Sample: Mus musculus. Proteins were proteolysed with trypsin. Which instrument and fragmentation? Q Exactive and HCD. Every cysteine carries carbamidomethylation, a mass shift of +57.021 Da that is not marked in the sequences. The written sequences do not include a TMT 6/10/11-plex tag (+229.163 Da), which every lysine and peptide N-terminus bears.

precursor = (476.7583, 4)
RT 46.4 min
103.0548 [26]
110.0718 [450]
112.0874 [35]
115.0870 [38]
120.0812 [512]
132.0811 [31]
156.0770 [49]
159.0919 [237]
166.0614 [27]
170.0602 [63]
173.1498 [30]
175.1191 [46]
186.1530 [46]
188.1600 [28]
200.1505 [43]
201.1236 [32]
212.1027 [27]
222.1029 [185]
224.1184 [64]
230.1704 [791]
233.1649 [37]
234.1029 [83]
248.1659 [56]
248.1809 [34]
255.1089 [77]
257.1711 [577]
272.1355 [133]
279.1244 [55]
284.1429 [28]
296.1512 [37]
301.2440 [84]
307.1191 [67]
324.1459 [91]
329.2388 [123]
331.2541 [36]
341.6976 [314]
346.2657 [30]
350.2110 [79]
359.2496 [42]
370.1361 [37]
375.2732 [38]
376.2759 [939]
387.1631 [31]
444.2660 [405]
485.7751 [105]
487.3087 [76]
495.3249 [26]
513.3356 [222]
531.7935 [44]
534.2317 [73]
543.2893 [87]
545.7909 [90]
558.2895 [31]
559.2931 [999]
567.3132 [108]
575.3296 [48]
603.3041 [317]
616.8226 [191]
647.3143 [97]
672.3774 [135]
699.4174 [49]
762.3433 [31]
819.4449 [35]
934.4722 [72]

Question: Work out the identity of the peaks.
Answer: [(110.07, "immonium H"), (112.09, "immonium R-NH3"), (120.08, "immonium F"), (159.09, "immonium W"), (230.17, "tag ion"), (257.17, "y2++"), (272.14, "DR internal"), (296.15, "WH-CO internal"), (301.24, "a1+"), (324.15, "WH internal"), (329.24, "b1+"), (341.70, "y3-NH3++"), (350.21, "y3++"), (359.25, "y1-NH3+"), (376.28, "y1+"), (387.16, "DRD internal"), (444.27, "b2+"), (485.78, "y5++"), (495.32, "y2-H2O+"), (513.34, "y2+"), (534.23, "FDRD internal"), (543.29, "y6++"), (545.79, "b7++"), (559.29, "b3+"), (603.30, "b8++"), (616.82, "y7++"), (672.38, "b4+"), (699.42, "y3+"), (819.44, "b5+"), (934.47, "b6+")]

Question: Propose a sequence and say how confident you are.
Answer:
#1 VDDLFDRDWHK (confidence 0.99)

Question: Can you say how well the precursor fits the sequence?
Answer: The deviation from the calculated m/z of 476.7571 is +2.5 ppm.